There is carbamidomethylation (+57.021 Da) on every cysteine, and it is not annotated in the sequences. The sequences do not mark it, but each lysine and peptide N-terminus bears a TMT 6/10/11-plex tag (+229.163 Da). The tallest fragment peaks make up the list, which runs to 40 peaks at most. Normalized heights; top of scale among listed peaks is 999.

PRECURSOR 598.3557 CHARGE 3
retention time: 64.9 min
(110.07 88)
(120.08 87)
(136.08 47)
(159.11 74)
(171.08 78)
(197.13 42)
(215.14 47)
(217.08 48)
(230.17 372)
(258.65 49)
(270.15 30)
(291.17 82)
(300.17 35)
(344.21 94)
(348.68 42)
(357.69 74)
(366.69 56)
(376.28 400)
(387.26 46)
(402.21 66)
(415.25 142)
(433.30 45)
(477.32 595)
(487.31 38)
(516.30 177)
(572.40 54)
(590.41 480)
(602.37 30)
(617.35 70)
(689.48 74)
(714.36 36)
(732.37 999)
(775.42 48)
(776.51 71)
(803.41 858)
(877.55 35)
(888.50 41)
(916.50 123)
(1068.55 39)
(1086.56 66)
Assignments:
int(LT-H2O)	197.13
int(LT)	215.14
int(TD)	217.08
whole tag	230.17
b(1)	344.21
y(1)	376.28
a(2)	387.26
b(2)	415.25
y(2)	477.32
y(7)-NH3++	487.31
b(3)	516.30
y(3)-H2O	572.40
y(3)	590.41
b(4)	617.35
y(4)	689.48
b(5)-H2O	714.36
b(5)	732.37
a(6)	775.42
y(5)	776.51
b(6)	803.41
y(6)	877.55
a(7)	888.50
b(7)	916.50
b(9)-H2O	1086.56
First choice: NATTDALTSVLTK
Certainty: 99%
Mods: only the fixed ones | Theoretical neutral mass: 1792.0348 Da | Backbone bonds with an ion: 12 of 12 | Observed mass: 1792.045 Da | Stretches of unproven order: none

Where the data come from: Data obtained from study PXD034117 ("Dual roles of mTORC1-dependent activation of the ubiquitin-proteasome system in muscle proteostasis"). The origin of the sample is Mus musculus. Gastrocnemius or tibialis anterior lysed in SDC, trypsin digested, TMT 10-plex labeled, high-pH fractionated into 12 fractions; nanoLC (EASY-nLC 1000, C18, 90 min gradient) on Q Exactive HF, HCD. Experimental condition: material: skeletal muscle. Cleavage enzyme: trypsin. Run on Q Exactive HF.